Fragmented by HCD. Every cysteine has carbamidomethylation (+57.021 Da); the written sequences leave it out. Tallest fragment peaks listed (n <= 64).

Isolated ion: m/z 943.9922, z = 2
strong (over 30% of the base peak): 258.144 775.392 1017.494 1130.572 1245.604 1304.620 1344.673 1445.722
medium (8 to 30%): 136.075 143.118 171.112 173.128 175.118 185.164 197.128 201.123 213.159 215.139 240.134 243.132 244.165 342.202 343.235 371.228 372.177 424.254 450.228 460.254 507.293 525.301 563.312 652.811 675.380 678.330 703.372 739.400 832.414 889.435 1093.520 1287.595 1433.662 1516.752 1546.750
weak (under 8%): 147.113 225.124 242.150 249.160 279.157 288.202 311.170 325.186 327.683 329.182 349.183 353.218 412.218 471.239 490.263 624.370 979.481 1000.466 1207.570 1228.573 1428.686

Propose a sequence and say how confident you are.
SLGLATVDIQNPDITSSR - high

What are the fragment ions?
1245.604 [y11] | 258.144 [b3] | 1445.722 [y13] | 775.392 [y7] | 1017.494 [y9] | 1130.572 [y10] | 1344.673 [y12] | 563.312 [y5] | 1516.752 [y14] | 889.435 [y8] | 201.123 [b2] | 450.228 [y4] | 175.118 [y1] | 173.128 [a2] | 343.235 [a4] | 171.112 [internal-LG] | 215.139 [internal-IT] | 424.254 [b5-H2O] | 143.118 [internal-LG-CO] | 525.301 [b6-H2O] | 739.400 [b8-H2O] | 371.228 [b4] | 197.128 [internal-IT-H2O] | 240.134 [b3-H2O] | 624.370 [b7-H2O] | 242.150 [internal-IQ] | 1228.573 [y11-NH3] | 1428.686 [y13-NH3] | 349.183 [y3] | 353.218 [b4-H2O] | 1000.466 [y9-NH3]

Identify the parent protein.
Actin nucleation-promoting factor WAS (WAS, P42768), residues 194 to 211.